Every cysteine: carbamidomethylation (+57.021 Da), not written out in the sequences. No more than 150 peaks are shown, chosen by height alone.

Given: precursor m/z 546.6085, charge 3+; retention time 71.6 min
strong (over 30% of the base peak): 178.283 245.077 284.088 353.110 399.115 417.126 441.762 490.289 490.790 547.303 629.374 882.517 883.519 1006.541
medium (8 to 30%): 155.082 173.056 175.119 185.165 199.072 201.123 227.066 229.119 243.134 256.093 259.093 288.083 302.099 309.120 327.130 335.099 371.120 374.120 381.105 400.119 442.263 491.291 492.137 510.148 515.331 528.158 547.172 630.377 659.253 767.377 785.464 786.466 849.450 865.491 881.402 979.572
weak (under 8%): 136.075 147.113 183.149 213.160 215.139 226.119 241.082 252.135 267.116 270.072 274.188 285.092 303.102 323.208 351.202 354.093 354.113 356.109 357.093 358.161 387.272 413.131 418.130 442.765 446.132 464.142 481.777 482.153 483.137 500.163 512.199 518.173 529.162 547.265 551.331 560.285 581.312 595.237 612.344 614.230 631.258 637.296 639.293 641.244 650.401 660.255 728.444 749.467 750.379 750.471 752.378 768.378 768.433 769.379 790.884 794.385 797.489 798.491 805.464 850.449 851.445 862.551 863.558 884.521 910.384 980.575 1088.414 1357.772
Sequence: EDGDELPPGVNQLVR
Conf.: 99%
Other candidates: none in contention
Elemental formula: C69H112N20O26
Calculated monoisotopic mass: 1636.8057 Da
Precursor mass error: -1.2 ppm
Share of listed intensity explained: 59%
Bond coverage: 12 of 14
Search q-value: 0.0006
Measured neutral mass: 1636.804 Da
Stretches of unproven order: E1-D2, E5-L6
Fragment annotation:
y9^2+ 490.289
y8 882.517
b4-18 399.115
y8 isotope 883.519
b2 245.077
y9^2+ isotope 490.790
y5 629.374
y8^2+ 441.762
b4 417.126
b3-18 284.088
b3 302.099
y7 785.464
b2-18 227.066
internal DGD 288.083
internal DG 173.056
internal LV-28 185.165
b5-18 528.158
y1 175.119
internal EL 243.134
y7 isotope 786.466
b4-18 isotope 400.119
y9 979.572
b6 659.253
internal PG 155.082
y8^2+ isotope 442.263
y9^2+ 2nd isotope 491.291
y4 515.331
y5 isotope 630.377
y8-17 865.491
internal PPG 252.135
internal EL-28 215.139
y9 isotope 980.575
internal LV 213.160
y3 387.272
a6 631.258
y2 274.188
y8 2nd isotope 884.521
b3-18 isotope 285.092
b6 isotope 660.255
b4 isotope 418.130
internal PPGV 351.202
y9-17^2+ 481.777
b3 isotope 303.102
b6-18 641.244
y6 728.444
y8^2+ 2nd isotope 442.765
b5-18 isotope 529.162
internal DEL 358.161
y7-17 768.433
b9 910.384
y5-17 612.344

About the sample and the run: Peptides were generated by digestion with trypsin. Spectrometer: Orbitrap Fusion Lumos.